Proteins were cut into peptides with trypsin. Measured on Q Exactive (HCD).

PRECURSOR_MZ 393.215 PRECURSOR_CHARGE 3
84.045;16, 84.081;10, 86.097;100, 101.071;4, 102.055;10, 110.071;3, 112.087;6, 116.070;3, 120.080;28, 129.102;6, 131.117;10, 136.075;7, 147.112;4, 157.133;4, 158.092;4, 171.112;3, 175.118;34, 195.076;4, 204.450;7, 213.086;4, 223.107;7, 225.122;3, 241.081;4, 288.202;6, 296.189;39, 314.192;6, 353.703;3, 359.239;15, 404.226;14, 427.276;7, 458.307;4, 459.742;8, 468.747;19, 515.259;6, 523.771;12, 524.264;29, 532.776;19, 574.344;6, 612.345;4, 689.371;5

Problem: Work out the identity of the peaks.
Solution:
* 175.118 = y1
* 296.189 = y4²⁺
* 353.703 = y5²⁺
* 404.226 = y6²⁺
* 468.747 = y7²⁺
* 532.776 = y8²⁺
* 158.092 = y1-NH3
* 314.192 = y2-NH3
* 427.276 = y3-NH3
* 574.344 = y4-NH3
* 689.371 = y5-NH3
* 459.742 = y7-H2O²⁺
* 523.771 = y8-H2O²⁺
* 524.264 = y8-NH3²⁺
* 225.122 = b2-NH3
* 84.045 = immonium E-H2O
* 86.097 = immonium L/I
* 101.071 = immonium Q
* 102.055 = immonium E
* 112.087 = immonium R-NH3
* 120.080 = immonium F

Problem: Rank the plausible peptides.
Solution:
  IQETDFLRR (very strong)